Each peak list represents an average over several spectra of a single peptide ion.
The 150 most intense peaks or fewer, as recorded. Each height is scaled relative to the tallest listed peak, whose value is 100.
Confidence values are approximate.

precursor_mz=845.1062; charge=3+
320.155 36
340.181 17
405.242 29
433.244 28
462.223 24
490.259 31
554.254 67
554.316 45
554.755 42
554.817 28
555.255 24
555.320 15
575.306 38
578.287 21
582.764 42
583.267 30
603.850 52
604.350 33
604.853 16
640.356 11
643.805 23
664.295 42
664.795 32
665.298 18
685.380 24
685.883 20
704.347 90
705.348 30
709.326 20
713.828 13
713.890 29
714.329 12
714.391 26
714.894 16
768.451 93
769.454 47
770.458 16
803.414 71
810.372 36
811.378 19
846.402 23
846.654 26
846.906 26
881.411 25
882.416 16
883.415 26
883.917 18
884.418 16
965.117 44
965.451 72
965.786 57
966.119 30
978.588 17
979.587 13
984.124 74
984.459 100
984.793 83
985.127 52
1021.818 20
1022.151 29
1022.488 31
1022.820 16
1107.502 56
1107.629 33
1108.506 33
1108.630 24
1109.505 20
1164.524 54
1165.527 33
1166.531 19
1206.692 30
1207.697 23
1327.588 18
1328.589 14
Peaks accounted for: y5 at 578.287, y6 +M at 709.326, y7 +T at 810.372, y8 +A at 881.411, y10 +PE at 1107.502, y10^2+ at 554.254, y11 +G at 1164.524, y11^2+ at 582.764, y12 +Y at 1327.588, y12^2+ at 664.295, y13^2+ +V at 713.828, y16^2+ +PIE at 883.415, b8 at 768.451, b10 +PI at 978.588, b11 +E at 1107.629, b11^2+ at 554.316, b12 +V at 1206.692, b12^2+ at 603.850, b13^2+ +Y at 685.380, b14^2+ +G at 713.890, internal-VYG at 320.155, internal-PIE at 340.181, y10^2+ isotope at 554.755, b11^2+ isotope at 554.817, y10^2+ 2nd isotope at 555.255, b11^2+ 2nd isotope at 555.320, y11^2+ isotope at 583.267, b12^2+ isotope at 604.350, b12^2+ 2nd isotope at 604.853, y12^2+ isotope at 664.795, y12^2+ 2nd isotope at 665.298, b13^2+ isotope at 685.883, y13^2+ isotope at 714.329, b14^2+ isotope at 714.391, b14^2+ 2nd isotope at 714.894, b8 isotope at 769.454, b8 2nd isotope at 770.458, y7 isotope at 811.378, y8 isotope at 882.416, y16^2+ isotope at 883.917, y16^2+ 2nd isotope at 884.418, b10 isotope at 979.587, y10 isotope at 1108.506, b11 isotope at 1108.630, y10 2nd isotope at 1109.505, y11 isotope at 1165.527, y11 2nd isotope at 1166.531, b12 isotope at 1207.697, y12 isotope at 1328.589
Potential peptides:
1. KLGAELGVPIEVYGPEATMTGIC[+57.0215]K (90%)
Formula: C112H185N27O35S2; Intensity explained: 57%; Cleavages seen: 10 of 23; Stretches of unproven order: K1-V8, P9-I10, P15-E16, T20-K24

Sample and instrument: The sample derives from Zea mays. The spectra were recorded with CID fragmentation.